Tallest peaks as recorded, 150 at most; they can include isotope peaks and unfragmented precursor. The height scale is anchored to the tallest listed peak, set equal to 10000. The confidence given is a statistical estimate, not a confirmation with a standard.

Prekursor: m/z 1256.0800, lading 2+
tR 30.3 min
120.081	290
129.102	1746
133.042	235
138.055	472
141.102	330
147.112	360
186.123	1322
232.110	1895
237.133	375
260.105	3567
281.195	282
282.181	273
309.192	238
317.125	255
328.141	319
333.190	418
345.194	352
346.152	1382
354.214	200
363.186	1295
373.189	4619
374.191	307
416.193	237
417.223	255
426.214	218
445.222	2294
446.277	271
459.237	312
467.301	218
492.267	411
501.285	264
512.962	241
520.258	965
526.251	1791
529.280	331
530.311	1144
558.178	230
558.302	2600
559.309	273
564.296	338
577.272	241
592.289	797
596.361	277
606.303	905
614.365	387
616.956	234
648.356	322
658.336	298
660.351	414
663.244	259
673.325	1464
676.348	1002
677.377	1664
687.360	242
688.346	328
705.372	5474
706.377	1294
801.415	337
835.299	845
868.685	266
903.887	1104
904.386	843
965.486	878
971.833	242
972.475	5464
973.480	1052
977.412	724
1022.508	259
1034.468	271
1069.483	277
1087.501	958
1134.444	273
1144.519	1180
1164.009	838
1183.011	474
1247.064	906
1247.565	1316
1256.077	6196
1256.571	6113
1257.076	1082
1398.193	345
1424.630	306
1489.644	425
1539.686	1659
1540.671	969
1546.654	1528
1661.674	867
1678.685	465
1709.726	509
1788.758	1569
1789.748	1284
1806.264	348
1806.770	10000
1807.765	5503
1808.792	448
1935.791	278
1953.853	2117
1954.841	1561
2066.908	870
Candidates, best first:
1) GKC[+57.0215]VLFPYGGC[+57.0215]QGN[+0.9840]GNKFYSEK (99%)
Modifications: carbamidomethylation on C3, carbamidomethylation on C11 and deamidation on N14
Error: +3.8 ppm
Share of listed intensity explained: 84%
Cleavages seen: 16 of 21
Organism: Homo sapiens
Order not shown by the fragments: G1-K2, G10-Q12, G15-N16, S20-E21
Labelled peaks:
1806.770 → y16
1256.077 → parent^2+
1256.571 → parent^2+ 13C
1807.765 → y16 13C
705.372 → b6
972.475 → y8
373.189 → int C[+57.0215]VL
260.105 → int C[+57.0215]V
558.302 → b5
445.222 → b4
1953.853 → y17
232.110 → int C[+57.0215]V-CO
526.251 → y4
129.102 → y1-H2O
677.377 → a6
1539.686 → b14
1788.758 → y16-H2O
1954.841 → y17 13C
1546.654 → y14
673.325 → y5
346.152 → b3
186.123 → b2
1247.565 → parent-H2O^2+ 13C
363.186 → y3
706.377 → b6 13C
1789.748 → y16-H2O 13C
1144.519 → y10
530.311 → a5
903.887 → y16^2+
1257.076 → parent^2+ 13C2
973.480 → y8 13C
520.258 → int C[+57.0215]VLF
1087.501 → y9
1247.064 → parent-H2O^2+
965.486 → b8
2066.908 → y18
904.386 → y16^2+ 13C
977.412 → y17^2+
1709.726 → y15
1183.011 → b21^2+
1489.644 → y13
147.112 → y1
801.415 → y6
688.346 → b6-NH3
328.141 → b3-H2O
374.191 → int C[+57.0215]VL 13C
1424.630 → b13
120.081 → imm F
1935.791 → y17-H2O
1069.483 → y9-H2O
559.309 → b5 13C
501.285 → int KC[+57.0215]VL
1022.508 → b9
417.223 → a4
687.360 → b6-H2O
133.042 → imm C(cam)

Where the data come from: The specimen is from Homo sapiens. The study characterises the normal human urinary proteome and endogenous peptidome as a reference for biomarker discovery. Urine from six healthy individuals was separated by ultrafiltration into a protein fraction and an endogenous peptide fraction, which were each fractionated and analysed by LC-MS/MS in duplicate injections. Sample conditions: material: urine; clinical group: healthy; extract: protein fraction (ultrafiltration retentate, digested); fraction: fraction 7-9; method: LC-MS/MS, Q Exactive. For these spectra the fragmentation method was HCD.